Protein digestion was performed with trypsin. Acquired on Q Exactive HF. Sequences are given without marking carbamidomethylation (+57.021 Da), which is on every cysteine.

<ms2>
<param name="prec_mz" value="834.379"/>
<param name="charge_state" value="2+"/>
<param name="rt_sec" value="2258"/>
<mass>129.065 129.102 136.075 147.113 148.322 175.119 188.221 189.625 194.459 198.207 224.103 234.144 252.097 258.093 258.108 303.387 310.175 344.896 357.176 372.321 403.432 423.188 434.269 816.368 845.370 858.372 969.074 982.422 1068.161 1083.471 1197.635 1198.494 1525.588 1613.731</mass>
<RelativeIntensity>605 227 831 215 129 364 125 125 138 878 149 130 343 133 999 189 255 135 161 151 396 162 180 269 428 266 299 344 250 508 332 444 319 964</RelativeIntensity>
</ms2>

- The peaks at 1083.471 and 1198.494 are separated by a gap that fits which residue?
  The interval measures 115.023 and matches aspartate (D), residue mass 115.027.

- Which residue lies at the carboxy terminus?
  Lysine, i.e. K.

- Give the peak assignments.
  y1+ +K (147.113), y2+ +Y (310.175), y6+ (845.370), y7+ +H (982.422), y8+ +T (1083.471), y9+ +D (1198.494), b2+ +GA (129.065), b3+ +E (258.108), b4+ +V (357.176), y1-H2O+ (129.102), imm Y (136.075)

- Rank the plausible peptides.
  GAEVLDTHEYNEYK
ID confidence: 99%
Could also be: n/a

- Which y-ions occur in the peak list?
  y1, y2, y6, y7, y8 and y9.

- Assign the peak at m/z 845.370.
  m/z 845.370: y6+, the last 6 residues (EYNEYK), charge 1+.

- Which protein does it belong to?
  NSFL1 cofactor p47 (G4VAK6), residues 150 to 163.